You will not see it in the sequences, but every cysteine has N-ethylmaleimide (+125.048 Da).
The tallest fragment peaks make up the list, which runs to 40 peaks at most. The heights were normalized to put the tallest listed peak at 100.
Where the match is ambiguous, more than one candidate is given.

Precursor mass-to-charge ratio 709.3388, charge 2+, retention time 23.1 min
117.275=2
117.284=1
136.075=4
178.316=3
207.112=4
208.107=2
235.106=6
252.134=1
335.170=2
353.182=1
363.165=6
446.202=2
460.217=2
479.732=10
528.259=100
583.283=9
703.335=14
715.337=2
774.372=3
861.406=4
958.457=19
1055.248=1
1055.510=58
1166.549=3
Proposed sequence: YAQPPSAPEQSSR - 99%
Share of listed intensity explained: 95% | Bonds covered: 6 of 12 | Stretches of unproven order: Y1-A2, P8-R13
Fragment annotation: y6 at 703.335 | y7 at 774.372 | y8 at 861.406 | y9 at 958.457 | y9++ at 479.732 | y10 at 1055.510 | y10++ at 528.259 | b2 at 235.106 | b3 at 363.165 | b4 at 460.217 | b7 at 715.337 | y11-NH3 at 1166.549 | y11-H2O++ at 583.283 | a2 at 207.112 | a3 at 335.170 | internal PPSA at 353.182 | immonium Y at 136.075

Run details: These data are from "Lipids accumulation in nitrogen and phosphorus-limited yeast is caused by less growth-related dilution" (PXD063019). Organisms in this study: Yarrowia lipolytica and Rhodotorula toruloides. Experimental condition: strain: IFO0880; material: cells; method: label-free data-dependent acquisition, Orbitrap Fusion Lumos. Digestion enzyme: trypsin. Dissociation method: HCD.